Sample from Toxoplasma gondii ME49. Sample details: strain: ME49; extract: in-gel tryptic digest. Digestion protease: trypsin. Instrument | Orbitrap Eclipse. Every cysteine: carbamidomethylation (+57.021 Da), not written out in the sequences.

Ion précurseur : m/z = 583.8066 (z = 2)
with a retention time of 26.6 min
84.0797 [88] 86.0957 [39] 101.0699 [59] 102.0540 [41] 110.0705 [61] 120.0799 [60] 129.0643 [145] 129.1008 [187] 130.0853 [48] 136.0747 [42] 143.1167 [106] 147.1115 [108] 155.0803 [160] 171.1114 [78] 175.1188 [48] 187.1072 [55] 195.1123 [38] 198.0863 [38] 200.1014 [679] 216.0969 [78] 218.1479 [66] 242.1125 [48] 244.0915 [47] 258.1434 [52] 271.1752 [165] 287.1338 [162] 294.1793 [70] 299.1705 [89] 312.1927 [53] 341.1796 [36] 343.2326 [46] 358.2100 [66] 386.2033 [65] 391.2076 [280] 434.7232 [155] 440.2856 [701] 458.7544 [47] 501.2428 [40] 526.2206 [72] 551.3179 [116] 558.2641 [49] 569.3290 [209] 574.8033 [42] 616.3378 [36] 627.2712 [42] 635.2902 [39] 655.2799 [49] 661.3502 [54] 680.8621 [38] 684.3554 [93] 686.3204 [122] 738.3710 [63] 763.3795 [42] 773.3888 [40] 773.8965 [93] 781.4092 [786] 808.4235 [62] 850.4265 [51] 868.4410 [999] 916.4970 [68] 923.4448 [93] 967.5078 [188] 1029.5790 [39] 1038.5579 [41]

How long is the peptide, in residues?
Length: 12 residues.

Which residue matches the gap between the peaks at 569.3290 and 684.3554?
They sit 115.0264 apart, and that matches aspartate (D) (residue mass 115.0269).

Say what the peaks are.
ion	m/z
y1 +K	147.1115
y3 +PV	343.2326
y4 +P	440.2856
y5 +E	569.3290
y6 +D	684.3554
y7 +P	781.4092
y7^2	391.2076
y8 +S	868.4410
y8^2	434.7232
y9 +V	967.5078
b2 +GA	129.0643
b3 +A	200.1014
b4 +V	299.1705
b5 +S	386.2033
y1-H2O	129.1008
y1-NH3	130.0853
y5-H2O	551.3179
y8-H2O	850.4265
a2	101.0699
a4	271.1752
a5	358.2100
prec-H2O^2	574.8033
internal-AV-CO	143.1167
internal-AV	171.1114
internal-VS	187.1072
internal-PP	195.1123
internal-AVS	258.1434
internal-PPV	294.1793
imm. K-NH3	84.0797
imm. E	102.0540

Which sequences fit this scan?
GAAVSPDEPPVK
Probability correct: 0.99

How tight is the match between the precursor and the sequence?
The mass error is +0.6 ppm, as the calculated m/z is 583.8062.

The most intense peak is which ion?
m/z 868.4410 is assigned as y8, that is, the last 8 residues (SPDEPPVK), charge 1+.

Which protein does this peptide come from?
RNA methyltransferase (TGME49_285950, S8F8I2), residues 694 to 705.